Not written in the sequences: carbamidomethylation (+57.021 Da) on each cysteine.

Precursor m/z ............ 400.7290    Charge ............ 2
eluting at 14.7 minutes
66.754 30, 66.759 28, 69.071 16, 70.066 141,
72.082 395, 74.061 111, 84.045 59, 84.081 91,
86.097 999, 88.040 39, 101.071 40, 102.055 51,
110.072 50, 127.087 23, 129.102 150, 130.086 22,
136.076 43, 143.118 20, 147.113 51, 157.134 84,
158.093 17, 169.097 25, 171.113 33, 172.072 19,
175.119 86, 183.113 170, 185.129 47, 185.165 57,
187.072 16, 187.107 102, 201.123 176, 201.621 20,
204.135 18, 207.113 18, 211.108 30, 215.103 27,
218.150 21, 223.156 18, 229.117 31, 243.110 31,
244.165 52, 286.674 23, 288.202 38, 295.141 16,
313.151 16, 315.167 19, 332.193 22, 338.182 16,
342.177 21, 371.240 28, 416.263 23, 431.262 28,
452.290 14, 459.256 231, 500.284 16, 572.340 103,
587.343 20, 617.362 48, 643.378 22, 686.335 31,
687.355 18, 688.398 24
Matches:
* EVLGPSAK - 0.98
Formula: C35H61N9O12 | Calculated mass: 799.4440 Da | Precursor mass error: -0.7 ppm | Bond coverage: 5 of 7 | Protein: Glycine--tRNA ligase beta subunit (glyS, Q1D7R9) | Residues: 70-77 | Measured neutral mass: 799.443 Da
Annotated peaks:
70.066,imm(P)
72.082,imm(V)
84.045,imm(E-H2O)
84.081,imm(K-NH3)
86.097,imm(L/I)
102.055,a1+
129.102,y1-H2O+
130.086,y1-NH3+
143.118,int LG-CO
147.113,y1+
171.113,int LG
201.123,a2+
201.621,y4++
211.108,b2-H2O+
218.150,y2+
229.117,b2+
286.674,y6++
313.151,int GPSA
459.256,y5+
572.340,y6+
Probably co-isolated: IASVVQGK, charge 2, m/z 401.24; its peaks: b2+ 185.129, y2+ 204.135, y3+ 332.193, y4+ 431.262, y6+ 617.362, y7+ 688.398

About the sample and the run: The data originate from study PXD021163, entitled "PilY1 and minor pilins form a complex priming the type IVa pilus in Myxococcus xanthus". Biological source: Myxococcus xanthus DK 1622. Recorded for this sample: strain: DK1622 derivative. Cleavage enzyme: trypsin. Acquisition was done on Q Exactive.